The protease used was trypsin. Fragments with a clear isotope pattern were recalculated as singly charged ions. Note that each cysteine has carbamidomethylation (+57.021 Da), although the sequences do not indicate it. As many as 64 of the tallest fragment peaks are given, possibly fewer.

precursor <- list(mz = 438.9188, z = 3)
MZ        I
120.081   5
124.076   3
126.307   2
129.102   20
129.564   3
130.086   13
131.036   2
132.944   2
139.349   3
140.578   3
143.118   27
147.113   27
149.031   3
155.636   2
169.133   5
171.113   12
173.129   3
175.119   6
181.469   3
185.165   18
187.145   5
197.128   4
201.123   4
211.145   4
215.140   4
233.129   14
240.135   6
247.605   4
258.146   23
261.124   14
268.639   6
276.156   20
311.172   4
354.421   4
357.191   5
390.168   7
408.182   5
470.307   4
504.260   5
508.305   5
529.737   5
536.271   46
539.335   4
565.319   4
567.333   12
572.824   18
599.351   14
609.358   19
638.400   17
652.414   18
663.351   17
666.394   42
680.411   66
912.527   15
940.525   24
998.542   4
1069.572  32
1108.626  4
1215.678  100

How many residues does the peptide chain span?
A total of 11 residues.

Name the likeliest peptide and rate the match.
VAERPLLPYEK
Assignment confidence: secure
Next best: -

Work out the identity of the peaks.
129.102 is y(1)-H2O, 130.086 is y(1)-NH3, 143.118 is a(2), 147.113 is y(1), 171.113 is b(2), 211.145 is int PL, 233.129 is int PY-CO, 258.146 is y(2)-H2O, 261.124 is int PY, 268.639 is y(4)++, 276.156 is y(2), 357.191 is int AER, 390.168 is int PYE, 508.305 is y(8)++, 536.271 is y(4), 572.824 is y(9)++, 638.400 is a(6), 666.394 is b(6), 1215.678 is y(10)

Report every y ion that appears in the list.
y1, y2, y4, y8, y9 and y10.

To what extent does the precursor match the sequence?
A theoretical m/z of 438.9187 puts the error at +0.2 ppm.